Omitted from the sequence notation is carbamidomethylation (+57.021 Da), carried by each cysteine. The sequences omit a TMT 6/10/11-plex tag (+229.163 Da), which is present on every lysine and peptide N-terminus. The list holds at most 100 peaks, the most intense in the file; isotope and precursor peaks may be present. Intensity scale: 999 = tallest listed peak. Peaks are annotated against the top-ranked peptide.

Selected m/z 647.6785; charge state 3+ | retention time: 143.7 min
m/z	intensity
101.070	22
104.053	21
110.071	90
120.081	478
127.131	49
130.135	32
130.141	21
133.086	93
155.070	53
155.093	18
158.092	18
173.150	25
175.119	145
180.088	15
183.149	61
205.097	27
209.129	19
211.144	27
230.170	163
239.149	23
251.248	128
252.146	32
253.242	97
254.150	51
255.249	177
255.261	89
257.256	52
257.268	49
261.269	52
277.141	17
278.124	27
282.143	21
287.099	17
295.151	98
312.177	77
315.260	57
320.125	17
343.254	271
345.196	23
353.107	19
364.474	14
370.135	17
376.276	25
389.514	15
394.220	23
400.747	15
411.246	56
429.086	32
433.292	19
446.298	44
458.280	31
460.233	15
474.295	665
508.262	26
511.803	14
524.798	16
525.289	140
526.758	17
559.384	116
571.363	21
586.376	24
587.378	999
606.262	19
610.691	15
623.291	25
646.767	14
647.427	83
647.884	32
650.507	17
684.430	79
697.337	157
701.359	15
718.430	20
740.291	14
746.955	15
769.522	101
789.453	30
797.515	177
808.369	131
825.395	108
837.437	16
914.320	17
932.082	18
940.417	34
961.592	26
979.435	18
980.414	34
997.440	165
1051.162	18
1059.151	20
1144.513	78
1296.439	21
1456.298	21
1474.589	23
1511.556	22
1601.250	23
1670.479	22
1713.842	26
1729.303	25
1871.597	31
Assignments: b3 = 587.378, b2 = 474.295, immonium F = 120.081, b1 = 343.254, b5 = 797.515, y9 = 997.440, whole tag = 230.170, y6 = 697.337, y1 = 175.119, y4 = 525.289, y7-NH3 = 808.369, a3 = 559.384, y7 = 825.395, a5 = 769.522, y2-NH3 = 295.151, immonium H = 110.071, b4 = 684.430, y10 = 1144.513, y2 = 312.177, internal-LP-CO = 183.149, a1 = 315.260, y3 = 411.246, reporter ion = 127.131, a2 = 446.298, y8 = 940.417, y9-NH3 = 980.414, reporter ion = 130.135, internal-FG = 205.097, internal-LP = 211.144, y4-NH3 = 508.262, y5-NH3 = 623.291, y3-NH3 = 394.220, immonium Q = 101.070, reporter ion = 130.141, immonium M = 104.053, y1-NH3 = 158.092, y9-H2O = 979.435, internal-FGD = 320.125, internal-GDN = 287.099
Best match: LMLPLFGDQGDNVHR [99%]
Theoretical neutral mass: 1940.0141 Da
Mass error: -0.2 ppm
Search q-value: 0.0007
Precursor neutral mass: 1940.014 Da
Specificity: one end was not made by the enzyme
Order not shown by the fragments: G10-D11

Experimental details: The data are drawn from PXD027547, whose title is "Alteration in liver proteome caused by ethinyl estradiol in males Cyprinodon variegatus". The sample originates from Cyprinodon variegatus. Conditions of this sample: run type: fraction series; material: liver; sex: male; TMT mix: 5 ethinyl estradiol 100 ng/L pools and 5 solvent control (DMSO) pools; time: 7 days exposure. The digestion used trypsin. Instrument for these spectra: LTQ Orbitrap Elite.